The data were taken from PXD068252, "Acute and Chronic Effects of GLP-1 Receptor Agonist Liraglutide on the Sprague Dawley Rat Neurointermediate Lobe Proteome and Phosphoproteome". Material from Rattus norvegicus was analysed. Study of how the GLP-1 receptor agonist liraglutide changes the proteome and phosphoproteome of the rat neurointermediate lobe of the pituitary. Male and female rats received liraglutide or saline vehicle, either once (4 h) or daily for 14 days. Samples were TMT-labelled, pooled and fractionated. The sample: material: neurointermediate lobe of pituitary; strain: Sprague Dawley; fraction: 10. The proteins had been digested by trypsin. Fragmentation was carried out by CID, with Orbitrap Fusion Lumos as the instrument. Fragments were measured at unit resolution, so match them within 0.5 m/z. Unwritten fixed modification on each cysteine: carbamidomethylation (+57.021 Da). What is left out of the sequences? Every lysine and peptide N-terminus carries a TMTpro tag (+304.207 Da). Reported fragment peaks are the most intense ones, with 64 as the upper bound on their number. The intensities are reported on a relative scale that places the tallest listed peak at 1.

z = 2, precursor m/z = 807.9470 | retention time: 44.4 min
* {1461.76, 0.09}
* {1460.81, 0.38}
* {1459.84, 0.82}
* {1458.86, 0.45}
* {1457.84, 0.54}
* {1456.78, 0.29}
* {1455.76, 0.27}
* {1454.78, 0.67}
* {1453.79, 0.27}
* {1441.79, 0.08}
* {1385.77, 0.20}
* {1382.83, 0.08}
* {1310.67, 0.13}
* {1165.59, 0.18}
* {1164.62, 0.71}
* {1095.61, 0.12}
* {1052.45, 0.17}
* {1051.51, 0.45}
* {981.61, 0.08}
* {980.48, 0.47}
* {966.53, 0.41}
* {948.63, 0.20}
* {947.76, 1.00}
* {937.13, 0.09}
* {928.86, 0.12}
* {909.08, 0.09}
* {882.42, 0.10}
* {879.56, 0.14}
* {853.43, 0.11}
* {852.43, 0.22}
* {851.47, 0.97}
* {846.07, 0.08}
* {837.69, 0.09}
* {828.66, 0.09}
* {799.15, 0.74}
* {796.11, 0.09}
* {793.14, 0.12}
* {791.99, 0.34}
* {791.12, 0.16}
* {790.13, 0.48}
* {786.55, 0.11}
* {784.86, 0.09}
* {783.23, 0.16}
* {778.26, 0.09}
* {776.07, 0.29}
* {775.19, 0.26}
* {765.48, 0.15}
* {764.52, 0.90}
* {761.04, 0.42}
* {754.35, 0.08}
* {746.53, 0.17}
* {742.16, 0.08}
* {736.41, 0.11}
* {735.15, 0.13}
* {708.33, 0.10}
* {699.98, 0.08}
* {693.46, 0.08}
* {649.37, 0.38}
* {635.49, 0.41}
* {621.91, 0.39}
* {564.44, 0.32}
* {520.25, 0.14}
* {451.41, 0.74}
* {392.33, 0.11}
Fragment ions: {"y1": 451.41, "y2": 564.44, "y3": 635.49, "y4": 764.52, "y5": 879.56, "y6": 966.53, "y7": 1095.61, "b1": 392.33, "b2": 520.25, "b3": 649.37, "b4": 736.41, "b5": 851.47, "b6": 980.48, "b7": 1051.51, "b8": 1164.62, "y4-H2O": 746.53, "prec-H2O++": 799.15, "y4 13C": 765.48, "b5 13C": 852.43, "b6 13C": 981.61, "b7 13C": 1052.45, "b8 13C": 1165.59}
Likeliest peptide: SQESDEAIK (confident)
Modifications: only the fixed ones | Molecular formula: C56[13C]14H117N13[15N]4O25 | Calculated mass: 1613.8758 Da | Bonds covered: 8 of 8 | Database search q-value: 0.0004 | Residues whose order the peaks leave open: none